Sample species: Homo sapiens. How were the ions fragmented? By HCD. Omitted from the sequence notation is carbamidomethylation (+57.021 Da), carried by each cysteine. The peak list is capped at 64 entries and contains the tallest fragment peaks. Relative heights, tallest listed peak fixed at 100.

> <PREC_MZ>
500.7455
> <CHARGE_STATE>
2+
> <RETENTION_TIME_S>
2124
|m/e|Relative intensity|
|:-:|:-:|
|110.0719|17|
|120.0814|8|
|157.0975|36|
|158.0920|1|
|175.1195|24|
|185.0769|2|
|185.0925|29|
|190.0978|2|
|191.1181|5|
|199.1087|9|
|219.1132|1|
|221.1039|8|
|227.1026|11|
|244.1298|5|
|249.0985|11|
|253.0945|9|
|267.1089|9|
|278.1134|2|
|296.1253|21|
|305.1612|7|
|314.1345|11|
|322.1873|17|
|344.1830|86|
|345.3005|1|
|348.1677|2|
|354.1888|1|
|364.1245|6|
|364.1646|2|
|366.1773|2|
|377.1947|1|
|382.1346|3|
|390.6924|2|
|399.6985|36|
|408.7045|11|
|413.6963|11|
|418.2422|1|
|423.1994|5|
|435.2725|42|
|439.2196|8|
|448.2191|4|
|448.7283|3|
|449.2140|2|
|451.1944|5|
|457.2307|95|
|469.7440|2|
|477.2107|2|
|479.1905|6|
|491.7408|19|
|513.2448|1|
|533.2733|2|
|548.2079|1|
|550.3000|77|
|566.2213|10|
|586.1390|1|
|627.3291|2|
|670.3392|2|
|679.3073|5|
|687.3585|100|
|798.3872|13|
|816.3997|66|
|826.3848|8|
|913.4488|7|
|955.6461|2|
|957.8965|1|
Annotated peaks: 110.07: Imm-H, 120.08: Imm-F, 157.10: a2, 158.09: y1-NH3, 175.12: y1, 185.09: b2, 199.11: int PE-CO, 227.10: int PE, 249.10: int EH-H2O, 253.09: int HD, 267.11: int EH, 296.13: b3-H2O, 305.16: y2-NH3, 314.13: b3, 322.19: y2, 344.18: y5^2, 364.12: int EHD-H2O, 364.16: int PEH, 366.18: int HDI, 382.13: int EHD, 399.70: y6-H2O^2, 408.70: y6^2, 418.24: y3-NH3, 423.20: a4, 435.27: y3, 451.19: b4, 457.23: y7^2, 479.19: int PEHD, 491.74: parent-H2O^2, 513.24: int HDIF, 533.27: y4-NH3, 548.21: b5-H2O, 550.30: y4, 566.22: b5, 679.31: b6, 687.36: y5, 798.39: y6-H2O, 816.40: y6, 913.45: y7
Top candidate: SPEHDIFR [almost certain]
Modifications: none; Elemental formula: C44H65N13O14; Monoisotopic mass: 999.4774 Da; Matched intensity: 91%; Backbone bonds with an ion: 7 of 7; From protein: Long-chain specific acyl-CoA dehydrogenase, mitochondrial (ACADL, P28330); Protein's organism: Homo sapiens; Observed mass: 999.476 Da; Order not fixed by the main ion series: none